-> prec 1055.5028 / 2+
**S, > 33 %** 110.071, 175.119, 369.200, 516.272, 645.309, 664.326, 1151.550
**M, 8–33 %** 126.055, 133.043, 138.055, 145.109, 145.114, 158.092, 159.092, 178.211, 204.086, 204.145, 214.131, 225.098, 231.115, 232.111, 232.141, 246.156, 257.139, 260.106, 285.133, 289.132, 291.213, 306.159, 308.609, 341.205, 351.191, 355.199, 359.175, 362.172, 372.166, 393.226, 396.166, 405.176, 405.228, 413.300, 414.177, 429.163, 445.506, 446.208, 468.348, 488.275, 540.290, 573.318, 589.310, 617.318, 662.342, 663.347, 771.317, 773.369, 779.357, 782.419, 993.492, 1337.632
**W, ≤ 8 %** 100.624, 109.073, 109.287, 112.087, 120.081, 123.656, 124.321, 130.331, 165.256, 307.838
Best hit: [+144.1021]-SHFEQWGTLTDC[+57.0215]VVMR
Posterior probability: 99%
Also possible: none
Mods: an iTRAQ 4-plex tag on the N-terminus and carbamidomethylation on C12
Formula: C89[13C]3H140N25[15N]O27S2
Theoretical neutral mass: 2108.9894 Da
Precursor mass error: +0.8 ppm
Backbone bonds with an ion: 12 of 15
Source protein: Heterogeneous nuclear ribonucleoprotein A1 (Hnrnpa1, P49312)
Location: 32-47
Species: Mus musculus
Identified fragments: immonium H = 110.071 | immonium R-NH3 = 112.087 | immonium F = 120.081 | immonium C(cam) = 133.043 | intact tag = 145.109 | y1-NH3 = 158.092 | immonium W = 159.092 | y1 = 175.119 | a1 = 204.145 | internal VM = 231.115 | internal C[+57.0215]V-CO = 232.111 | b1 = 232.141 | internal HF-CO = 257.139 | internal C[+57.0215]V = 260.106 | internal HF = 285.133 | y2-NH3 = 289.132 | y2 = 306.159 | a2 = 341.205 | b2-H2O = 351.191 | internal C[+57.0215]VV = 359.175 | b2 = 369.200 | internal QWG = 372.166 | internal HFE-H2O = 396.166 | internal FEQ = 405.176 | y3 = 405.228 | internal HFE = 414.177 | a3 = 488.275 | b3 = 516.272 | a4 = 617.318 | b4 = 645.309 | y5 = 664.326 | b5 = 773.369 | y6 = 779.357 | y8 = 993.492 | y10 = 1151.550 | y11 = 1337.632

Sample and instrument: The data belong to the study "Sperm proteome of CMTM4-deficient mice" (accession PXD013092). The material is from Mus musculus. Sample details: material: sperm; itraq mix: Cmtm4 knockout and wild type. Protein cleavage by trypsin. The peptides were measured on Q Exactive.